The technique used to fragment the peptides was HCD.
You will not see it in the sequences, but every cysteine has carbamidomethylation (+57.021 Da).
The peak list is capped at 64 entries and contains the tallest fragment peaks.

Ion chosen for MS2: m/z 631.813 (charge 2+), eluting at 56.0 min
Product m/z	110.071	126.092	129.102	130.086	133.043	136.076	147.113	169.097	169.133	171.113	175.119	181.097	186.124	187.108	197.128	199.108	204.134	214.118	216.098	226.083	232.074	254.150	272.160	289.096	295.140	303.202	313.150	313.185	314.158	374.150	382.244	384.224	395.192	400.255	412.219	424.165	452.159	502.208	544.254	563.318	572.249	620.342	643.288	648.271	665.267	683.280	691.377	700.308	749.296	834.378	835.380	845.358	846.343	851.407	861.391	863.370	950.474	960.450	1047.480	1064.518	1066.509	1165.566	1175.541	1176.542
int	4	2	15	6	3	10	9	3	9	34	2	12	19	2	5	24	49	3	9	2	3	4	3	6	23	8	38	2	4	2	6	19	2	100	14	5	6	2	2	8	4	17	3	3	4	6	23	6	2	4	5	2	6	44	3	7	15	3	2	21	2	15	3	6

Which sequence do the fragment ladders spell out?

The precursor's neutral mass is 1261.611 Da, given m/z 631.813 and charge 2+.

y fragments, read from the C-terminus, starting with one water and one proton (19.018):
y1 147.113: +128.095 = K
y2 204.134: +57.021 = G
y3 303.202: +99.068 = V
y4 400.255: +97.053 = P
y5 563.318: +163.063 = Y
y6 620.342: +57.024 = G
y7 691.377: +71.035 = A
y8 851.407: +160.030 = C(+57.02)
y9 950.474: +99.067 = V
y10 1064.518: +114.044 = N
y11 1165.566: +101.048 = T
MH+ - last y ion: 97.05 = P

b series, N-terminal residue first, counted from a proton (1.007):
b2 199.108: +198.101 = possibly P + T
b3 313.150: +114.042 = N
b4 412.219: +99.069 = V
b5 572.249: +160.030 = C(+57.02)
b6 643.288: +71.039 = A
b7 700.308: +57.020 = G
b8 863.370: +163.062 = Y

Answer: the peptide is PTNVCAGYPVGK, with calculated mass 1261.613 Da.

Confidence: 99%
Peak assignments:
- 129.102: y1-H2O
- 130.086: y1-NH3
- 133.043: imm C(cam)
- 136.076: imm Y
- 147.113: y1
- 169.133: PV-CO internal
- 171.113: a2
- 181.097: b2-H2O
- 186.124: y2-H2O
- 187.108: y2-NH3
- 197.128: PV internal
- 199.108: b2
- 204.134: y2
- 214.118: NV internal
- 216.098: TN internal
- 232.074: CA internal
- 254.150: PVG internal
- 289.096: CAG internal
- 295.140: b3-H2O
- 303.202: y3
- 313.150: b3
- 374.150: NVC internal
- 382.244: y4-H2O
- 384.224: a4
- 395.192: b4-NH3
- 400.255: y4
- 412.219: b4
- 452.159: CAGY internal
- 544.254: a5
- 563.318: y5
- 572.249: b5
- 620.342: y6
- 643.288: b6
- 683.280: b7-NH3
- 691.377: y7
- 700.308: b7
- 834.378: y8-NH3
- 835.380: a8
- 845.358: b8-H2O
- 846.343: b8-NH3
- 851.407: y8
- 863.370: b8
- 950.474: y9
- 1064.518: y10
- 1165.566: y11